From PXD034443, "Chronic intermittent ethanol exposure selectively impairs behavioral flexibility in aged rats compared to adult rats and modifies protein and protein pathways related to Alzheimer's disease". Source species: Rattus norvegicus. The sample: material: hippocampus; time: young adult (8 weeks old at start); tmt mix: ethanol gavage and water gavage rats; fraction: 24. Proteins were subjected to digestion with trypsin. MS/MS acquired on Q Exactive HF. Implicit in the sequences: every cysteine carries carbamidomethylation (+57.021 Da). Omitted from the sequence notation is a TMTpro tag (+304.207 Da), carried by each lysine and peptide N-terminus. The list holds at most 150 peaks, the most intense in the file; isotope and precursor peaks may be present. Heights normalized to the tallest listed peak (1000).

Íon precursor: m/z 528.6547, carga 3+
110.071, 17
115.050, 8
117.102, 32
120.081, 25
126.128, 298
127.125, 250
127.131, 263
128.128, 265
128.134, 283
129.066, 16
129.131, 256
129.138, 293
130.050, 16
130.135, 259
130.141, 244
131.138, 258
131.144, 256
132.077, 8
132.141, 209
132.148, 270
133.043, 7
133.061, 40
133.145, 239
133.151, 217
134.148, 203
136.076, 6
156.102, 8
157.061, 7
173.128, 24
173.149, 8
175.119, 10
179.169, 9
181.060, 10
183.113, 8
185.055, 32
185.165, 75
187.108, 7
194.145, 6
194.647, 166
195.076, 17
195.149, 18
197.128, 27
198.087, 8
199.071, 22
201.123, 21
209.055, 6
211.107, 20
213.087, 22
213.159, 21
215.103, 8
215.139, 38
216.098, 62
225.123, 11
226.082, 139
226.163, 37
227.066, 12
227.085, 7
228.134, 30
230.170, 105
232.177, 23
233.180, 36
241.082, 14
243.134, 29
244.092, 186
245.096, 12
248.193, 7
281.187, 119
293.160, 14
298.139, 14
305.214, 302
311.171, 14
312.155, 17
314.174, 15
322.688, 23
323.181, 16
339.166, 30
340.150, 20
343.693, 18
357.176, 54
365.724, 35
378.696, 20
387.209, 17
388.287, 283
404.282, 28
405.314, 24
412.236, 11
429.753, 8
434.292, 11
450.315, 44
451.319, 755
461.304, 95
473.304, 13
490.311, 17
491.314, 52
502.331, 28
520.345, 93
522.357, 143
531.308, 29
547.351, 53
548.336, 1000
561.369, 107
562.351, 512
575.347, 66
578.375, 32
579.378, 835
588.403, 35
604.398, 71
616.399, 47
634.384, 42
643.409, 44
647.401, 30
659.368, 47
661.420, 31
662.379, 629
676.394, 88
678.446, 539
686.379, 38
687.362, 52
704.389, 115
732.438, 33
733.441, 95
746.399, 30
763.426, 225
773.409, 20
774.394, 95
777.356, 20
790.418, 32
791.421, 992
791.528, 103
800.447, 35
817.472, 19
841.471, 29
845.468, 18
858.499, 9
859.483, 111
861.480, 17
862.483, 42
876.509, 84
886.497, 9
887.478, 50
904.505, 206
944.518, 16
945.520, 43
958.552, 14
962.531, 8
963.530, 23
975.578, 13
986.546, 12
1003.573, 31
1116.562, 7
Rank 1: VSIEETVAK
Confidence: highly likely
Formula: C58[13C]14H124N12[15N]4O22; Theoretical neutral mass: 1582.9427 Da; Precursor error: -0.3 ppm; Explained intensity: 38%; Backbone bonds with an ion: 8 of 8; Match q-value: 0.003; Protein's organism: Rattus norvegicus; Precursor neutral mass: 1582.942 Da; Residues whose order the peaks leave open: none
Annotation: 451.319 is y(1) +K, 226.163 is y(1)^2, 522.357 is y(2) +A, 404.282 is b(1) +V, 491.314 is b(2) +S, 604.398 is b(3) +I, 733.441 is b(4) +E, 862.483 is b(5) +E, 963.530 is b(6) +T, 434.292 is y(1)-NH3, 473.304 is b(2)-H2O, 945.520 is b(6)-H2O, 305.214 is cleaved tag, 126.128 is reporter ion, 127.125 is reporter ion, 127.131 is reporter ion, 128.128 is reporter ion, 128.134 is reporter ion, 129.131 is reporter ion, 129.138 is reporter ion, 130.135 is reporter ion, 130.141 is reporter ion, 131.138 is reporter ion, 131.144 is reporter ion, 132.141 is reporter ion, 132.148 is reporter ion, 133.145 is reporter ion, 133.151 is reporter ion, 134.148 is reporter ion